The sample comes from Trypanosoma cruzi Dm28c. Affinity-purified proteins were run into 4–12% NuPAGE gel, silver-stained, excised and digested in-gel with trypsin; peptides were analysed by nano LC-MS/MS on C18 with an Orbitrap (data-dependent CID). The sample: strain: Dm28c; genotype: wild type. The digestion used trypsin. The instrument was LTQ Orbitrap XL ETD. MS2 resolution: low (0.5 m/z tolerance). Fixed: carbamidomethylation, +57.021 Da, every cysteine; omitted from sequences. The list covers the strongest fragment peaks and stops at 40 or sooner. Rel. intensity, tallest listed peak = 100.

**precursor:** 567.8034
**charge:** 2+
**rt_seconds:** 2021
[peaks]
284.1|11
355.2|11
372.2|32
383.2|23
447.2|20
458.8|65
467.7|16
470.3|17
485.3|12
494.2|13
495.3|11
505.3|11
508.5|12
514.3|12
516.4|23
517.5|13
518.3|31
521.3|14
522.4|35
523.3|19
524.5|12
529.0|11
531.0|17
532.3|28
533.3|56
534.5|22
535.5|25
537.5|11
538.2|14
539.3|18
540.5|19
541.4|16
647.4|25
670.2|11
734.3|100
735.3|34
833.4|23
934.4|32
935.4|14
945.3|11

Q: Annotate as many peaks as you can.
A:
y4 447.2
y5 518.3
y6 647.4
y7 734.3
y8 833.4
y9 934.4
y9-H2O(2+) 458.8
b3-H2O 284.1
b4-H2O 383.2
b5-H2O 470.3
b7-H2O 670.2
y7 13C 735.3
y9 13C 935.4

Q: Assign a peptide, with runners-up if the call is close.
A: SLTVSEASNVK
Chance of being right: 99%
Could also be: -

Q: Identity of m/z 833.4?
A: The identity of the m/z 833.4 peak is y8: the last 8 residues (VSEASNVK), charge 1+.

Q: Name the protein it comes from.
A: CHAT domain-containing protein (TCDM_07956, V5D9G5), residues 495 to 505.

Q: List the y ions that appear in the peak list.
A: y4, y5, y6, y7, y8 and y9.

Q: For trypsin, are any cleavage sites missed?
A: It has none.